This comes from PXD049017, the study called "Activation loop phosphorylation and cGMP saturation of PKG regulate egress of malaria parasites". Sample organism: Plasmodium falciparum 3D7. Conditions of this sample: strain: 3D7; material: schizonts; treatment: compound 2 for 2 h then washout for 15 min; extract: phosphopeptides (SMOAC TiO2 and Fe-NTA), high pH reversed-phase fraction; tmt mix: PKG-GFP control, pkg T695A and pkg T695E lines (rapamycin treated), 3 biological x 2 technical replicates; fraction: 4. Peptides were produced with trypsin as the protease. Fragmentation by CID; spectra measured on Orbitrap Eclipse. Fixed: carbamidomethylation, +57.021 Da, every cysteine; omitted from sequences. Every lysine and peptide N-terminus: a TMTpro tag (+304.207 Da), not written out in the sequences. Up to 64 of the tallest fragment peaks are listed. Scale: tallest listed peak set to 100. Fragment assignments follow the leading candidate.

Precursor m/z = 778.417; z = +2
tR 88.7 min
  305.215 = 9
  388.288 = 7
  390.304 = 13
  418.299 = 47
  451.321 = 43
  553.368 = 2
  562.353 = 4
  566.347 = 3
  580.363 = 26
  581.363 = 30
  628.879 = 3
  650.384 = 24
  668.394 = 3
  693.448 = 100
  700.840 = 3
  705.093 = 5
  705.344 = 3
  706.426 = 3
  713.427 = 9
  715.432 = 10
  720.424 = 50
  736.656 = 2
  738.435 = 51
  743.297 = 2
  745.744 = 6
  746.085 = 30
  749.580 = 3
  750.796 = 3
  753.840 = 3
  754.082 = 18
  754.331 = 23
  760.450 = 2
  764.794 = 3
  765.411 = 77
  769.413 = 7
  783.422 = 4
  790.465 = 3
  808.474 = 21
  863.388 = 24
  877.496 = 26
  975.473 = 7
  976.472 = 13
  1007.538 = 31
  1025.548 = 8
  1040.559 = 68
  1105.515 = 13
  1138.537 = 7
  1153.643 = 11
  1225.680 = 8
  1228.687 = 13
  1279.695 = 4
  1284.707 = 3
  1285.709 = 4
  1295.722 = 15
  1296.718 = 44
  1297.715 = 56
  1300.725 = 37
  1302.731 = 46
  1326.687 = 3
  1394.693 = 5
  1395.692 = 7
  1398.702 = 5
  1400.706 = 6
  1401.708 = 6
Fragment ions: 451.321 [y1]; 580.363 [y2]; 693.448 [y3]; 808.474 [y4]; 975.473 [y5]; 1138.537 [y6]; 418.299 [b1]; 581.363 [b2]; 863.388 [b4]; 976.472 [b5]; 1105.515 [b6]; 562.353 [y2-H2O]; 790.465 [y4-H2O]; 877.496 [y5-H3PO4]; 1040.559 [y6-H3PO4]; 650.384 [b3-H3PO4]; 765.411 [b4-H3PO4]; 1007.538 [b6-H3PO4]; 390.304 [a1]; 553.368 [a2]; 769.413 [p-H2O++]; 305.215 [intact tag]
Proposed peptide: LYS(+79.97)DIEK
Est. probability: 99%
Calculated mass: 1554.8192 Da; From protein: LEM3/CDC50 family protein, putative (PF3D7_1029400, Q8IJB1); Residues: 67-73; Protein's organism: Plasmodium falciparum; Observed mass: 1554.819 Da; Order not fixed by the main ion series: none